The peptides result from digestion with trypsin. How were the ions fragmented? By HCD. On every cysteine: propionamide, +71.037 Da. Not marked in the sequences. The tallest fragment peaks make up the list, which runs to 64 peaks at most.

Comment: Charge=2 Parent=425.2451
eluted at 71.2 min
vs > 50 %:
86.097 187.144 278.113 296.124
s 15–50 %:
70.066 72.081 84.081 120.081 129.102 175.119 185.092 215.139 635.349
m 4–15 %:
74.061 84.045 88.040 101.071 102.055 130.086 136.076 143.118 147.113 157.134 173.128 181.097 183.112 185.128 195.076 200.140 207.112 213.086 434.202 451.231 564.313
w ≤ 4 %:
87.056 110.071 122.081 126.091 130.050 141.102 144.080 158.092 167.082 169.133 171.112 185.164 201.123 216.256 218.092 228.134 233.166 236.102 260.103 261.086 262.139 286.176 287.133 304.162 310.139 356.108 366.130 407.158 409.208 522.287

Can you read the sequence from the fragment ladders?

A precursor at m/z 425.2451 with charge 2+ means a neutral mass of 848.476 Da.

The y series goes from the C-terminus, and its starting value is water plus a proton (19.018):
y1 175.119: +156.101 = R
y2 304.162: +129.043 = E
y3 451.231: +147.069 = F
y4 564.313: +113.082 = L/I
y5 635.349: +71.036 = A
From the final y ion to the whole peptide (MH+): 214.13 = possibly L/I + T

b ladder, starting at 1.007 for a proton, read from the N-terminus:
b2 215.139: +214.132 = possibly L/I + T
b3 286.176: +71.037 = A

Reading, N- to C-terminus: <214.132>ALFER (unresolved stretches are given as masses). L is written for L/I.

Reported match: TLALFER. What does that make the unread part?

214.132 Da is TL, whose residues add up to 214.132.
The whole peptide comes to 848.476 Da, against 848.476 measured.

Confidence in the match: 0.98
Explained peaks:
y_1	175.119
y_2	304.162
y_3	451.231
y_4	564.313
y_5	635.349
b_2	215.139
b_3	286.176
y_1-17	158.092
y_2-17	287.133
y_3-17	434.202
a_1	74.061
a_2	187.144
Imm-E-18	84.045
Imm-L/I	86.097
Imm-E	102.055
Imm-F	120.081